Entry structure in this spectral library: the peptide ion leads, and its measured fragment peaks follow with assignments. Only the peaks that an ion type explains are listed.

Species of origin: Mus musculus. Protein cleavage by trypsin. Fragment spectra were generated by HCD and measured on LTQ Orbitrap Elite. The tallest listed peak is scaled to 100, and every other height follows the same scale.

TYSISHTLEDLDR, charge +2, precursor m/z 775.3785
110.071 52 imm(H)
136.076 39 imm(Y)
173.128 18 int(SI-CO)
175.119 100 y1
201.123 15 int(SI)
225.099 25 int(SH)
237.123 100 a2
265.118 44 b2
273.121 9 y2-NH3
334.140 61 b3-H2O
338.182 11 int(ISH)
352.150 41 b3
403.231 27 y3
499.752 11 y8++
518.253 21 y4
534.260 24 b5-H2O
543.266 11 y9++
643.328 12 y11++
647.309 14 y5
760.382 37 y6
766.379 13 precursor-H2O++
772.375 11 b7-H2O
861.434 55 y7
998.492 67 y8
1067.509 14 y9-H2O
1085.524 85 y9
1198.615 16 y10
1285.631 36 y11
Estimated confidence: very strong, 99%

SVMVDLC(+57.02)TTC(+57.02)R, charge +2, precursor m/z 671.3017
133.043 10 imm(C(cam))
159.113 100 a2
175.119 34 y1
187.108 76 b2
318.148 23 b3
346.146 25 int(MVD)
537.243 15 y4
697.276 53 y5
810.361 62 y6
925.388 81 y7
1024.460 53 y8
1155.493 33 y9
1156.505 37 y9 13C
Estimated confidence: very strong, 99%

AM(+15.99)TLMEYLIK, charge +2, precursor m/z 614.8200
129.102 47 y1-H2O
130.086 45 y1-NH3
136.076 33 imm(Y)
147.113 77 y1
155.082 56 b2-CH4SO
219.080 100 b2
256.129 24 b3-CH4SO
260.197 52 y2
302.117 44 b3-H2O
320.130 44 b3
373.281 24 y3
406.199 30 int(EYL)
424.153 48 int(MEY)
536.343 32 y4
537.234 27 int(LMEY)
665.387 54 y5
796.430 80 y6
909.512 51 y7
1010.559 83 y8
Estimated confidence: very strong, 99%

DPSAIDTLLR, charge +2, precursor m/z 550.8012
175.118 73 y1
185.092 80 a2
195.077 20 b2-H2O
213.087 39 b2
282.108 86 b3-H2O
300.118 47 b3
353.143 32 b4-H2O
502.335 91 y4
617.361 73 y5
730.444 100 y6
801.482 57 y7
888.514 96 y8
Estimated confidence: very strong, 99%

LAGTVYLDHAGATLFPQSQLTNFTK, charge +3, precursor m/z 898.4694
110.071 8 imm(H)
120.080 45 imm(F)
129.102 8 y1-H2O
136.075 10 imm(Y)
147.112 9 y1
157.133 17 a2
185.128 23 b2
198.124 9 int(PQ-CO)
215.138 8 int(TL)
216.097 9 int(QS)
226.118 33 int(PQ)
248.159 14 y2
311.171 8 int(SQL-H2O)
313.150 10 int(PQS)
325.186 10 b4-H2O
329.182 10 int(SQL)
343.198 9 b4
395.228 9 y3
424.256 10 b5-H2O
441.209 9 int(PQSQ)
509.272 17 y4
554.295 12 int(PQSQL)
573.792 10 y10-NH3++
582.305 37 y10++
610.319 28 y5
626.820 9 b13-H2O++
723.401 15 y6
834.436 6 y7-NH3
851.453 10 y7
938.491 41 y8
970.502 9 b9
1041.530 16 b10
1049.533 10 y9-NH3
1066.543 9 y9
1145.586 9 y10-H2O
1146.581 10 y10-NH3
1163.604 100 y10
1169.591 16 b12
1252.628 34 b13-H2O
1270.644 17 b13
1310.666 14 y11
1365.706 16 b14-H2O
1383.723 15 b14
1530.796 18 b15
Estimated confidence: very strong, 99%

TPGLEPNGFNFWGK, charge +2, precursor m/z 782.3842
120.081 70 imm(F)
129.102 55 y1-H2O
147.113 53 y1
159.092 56 imm(W)
171.113 60 a2
186.123 31 y2-H2O
199.108 43 b2
204.134 58 y2
228.135 37 a3
238.117 48 b3-H2O
256.129 94 b3
268.165 43 int(PGL)
341.217 35 a4
351.204 30 b4-H2O
369.214 55 b4
390.215 45 y3
397.208 80 int(PGLE)
498.257 33 b5
1066.516 100 y9
Estimated confidence: very strong, 99%